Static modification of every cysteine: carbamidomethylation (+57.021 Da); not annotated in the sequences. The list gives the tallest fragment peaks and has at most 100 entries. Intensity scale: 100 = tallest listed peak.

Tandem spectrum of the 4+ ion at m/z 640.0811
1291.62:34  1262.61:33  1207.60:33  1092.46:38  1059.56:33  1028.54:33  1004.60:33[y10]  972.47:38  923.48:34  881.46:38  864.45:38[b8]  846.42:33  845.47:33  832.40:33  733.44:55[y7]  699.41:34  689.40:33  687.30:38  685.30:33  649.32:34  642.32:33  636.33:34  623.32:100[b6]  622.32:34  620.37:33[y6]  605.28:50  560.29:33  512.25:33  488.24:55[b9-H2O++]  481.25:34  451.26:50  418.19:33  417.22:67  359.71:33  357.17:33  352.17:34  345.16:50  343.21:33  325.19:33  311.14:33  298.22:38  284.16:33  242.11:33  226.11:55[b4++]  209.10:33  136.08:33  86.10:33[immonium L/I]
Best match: HVVDATLQEEACSLASLLVSVTSK
ID confidence: 0.90
Modified residues: only the fixed ones
Monoisotopic mass: 2556.3105 Da
Error: -5.9 ppm
Explained intensity: 22%
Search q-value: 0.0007
Protein: Exosome complex component RRP42 (EXOSC7, Q15024)
Observed mass: 2556.295 Da
Stretches of unproven order: H1-D4, A5-T6, L7-Q8, E9-L14, A15-L17, V19-K24

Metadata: Origin (species): Homo sapiens. Peptides were generated by digestion with trypsin. What were the spectra measured on? TripleTOF 5600.